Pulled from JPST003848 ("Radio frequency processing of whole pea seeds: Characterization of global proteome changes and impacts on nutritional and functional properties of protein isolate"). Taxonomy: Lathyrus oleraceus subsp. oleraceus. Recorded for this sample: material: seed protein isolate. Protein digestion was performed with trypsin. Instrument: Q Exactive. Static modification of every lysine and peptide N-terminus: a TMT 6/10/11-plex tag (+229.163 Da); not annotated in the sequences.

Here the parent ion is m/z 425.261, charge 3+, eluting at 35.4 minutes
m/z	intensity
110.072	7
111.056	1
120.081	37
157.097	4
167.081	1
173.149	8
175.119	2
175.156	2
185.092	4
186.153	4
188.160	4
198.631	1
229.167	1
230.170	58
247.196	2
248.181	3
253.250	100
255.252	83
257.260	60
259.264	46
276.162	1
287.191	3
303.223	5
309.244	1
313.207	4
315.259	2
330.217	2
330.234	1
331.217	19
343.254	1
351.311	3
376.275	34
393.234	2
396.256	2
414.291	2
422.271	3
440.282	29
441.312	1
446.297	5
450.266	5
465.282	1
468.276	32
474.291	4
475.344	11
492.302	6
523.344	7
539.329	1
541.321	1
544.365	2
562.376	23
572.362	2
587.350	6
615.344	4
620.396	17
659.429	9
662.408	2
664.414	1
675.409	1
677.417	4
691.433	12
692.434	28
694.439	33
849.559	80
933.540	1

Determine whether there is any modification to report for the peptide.
No, none.

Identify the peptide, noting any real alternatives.
* THFPSVK (confidence 0.99)

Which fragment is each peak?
{"110.072": "immonium H", "120.081": "immonium F", "230.170": "tag ion", "303.223": "a1", "330.217": "y4 2+", "331.217": "b1", "376.275": "y1", "440.282": "a2", "450.266": "b2-H2O", "468.276": "b2", "475.344": "y2", "544.365": "y3-H2O", "562.376": "y3", "587.350": "a3", "615.344": "b3", "659.429": "y4"}